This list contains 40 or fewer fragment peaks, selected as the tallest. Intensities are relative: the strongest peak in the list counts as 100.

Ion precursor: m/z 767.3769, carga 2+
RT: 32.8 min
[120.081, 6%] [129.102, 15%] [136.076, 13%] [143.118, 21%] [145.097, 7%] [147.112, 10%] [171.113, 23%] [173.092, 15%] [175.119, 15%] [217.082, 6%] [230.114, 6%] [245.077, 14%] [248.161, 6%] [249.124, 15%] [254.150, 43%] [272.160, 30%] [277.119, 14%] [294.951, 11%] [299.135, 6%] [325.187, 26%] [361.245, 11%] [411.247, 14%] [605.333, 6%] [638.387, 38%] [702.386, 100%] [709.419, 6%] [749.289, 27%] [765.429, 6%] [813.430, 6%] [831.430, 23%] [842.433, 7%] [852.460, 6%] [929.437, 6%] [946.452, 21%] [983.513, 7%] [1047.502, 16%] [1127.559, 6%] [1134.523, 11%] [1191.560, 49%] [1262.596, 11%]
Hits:
* GITAGSTDEPPM(+15.99)LTK (99%)
Mass error: +0.0 ppm; Explained intensity: 76%; Bond coverage: 12 of 14; Neutral mass: 1532.739 Da
Peak labels:
[120.081, 6%](?) [129.102, 15%](y_1-H2O) [136.076, 13%](?) [143.118, 21%](a_2) [145.097, 7%](internal-TA-CO) [147.112, 10%](y_1) [171.113, 23%](b_2) [173.092, 15%](internal-TA) [175.119, 15%](?) [217.082, 6%](internal-TD) [230.114, 6%](internal-TAG) [245.077, 14%](internal-DE) [248.161, 6%](y_2) [249.124, 15%](?) [254.150, 43%](b_3-H2O) [272.160, 30%](b_3) [277.119, 14%](?) [294.951, 11%](?) [299.135, 6%](?) [325.187, 26%](b_4-H2O) [361.245, 11%](y_3) [411.247, 14%](?) [605.333, 6%](y_5) [638.387, 38%](y_6-CH4SO) [702.386, 100%](y_6) [709.419, 6%](?) [749.289, 27%](?) [765.429, 6%](?) [813.430, 6%](?) [831.430, 23%](y_7) [842.433, 7%](?) [852.460, 6%](?) [929.437, 6%](?) [946.452, 21%](y_8) [983.513, 7%](?) [1047.502, 16%](y_9) [1127.559, 6%](y_11-CH4SO) [1134.523, 11%](y_10) [1191.560, 49%](y_11) [1262.596, 11%](y_12)

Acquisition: Origin (species): Homo sapiens. Fragmentation | HCD.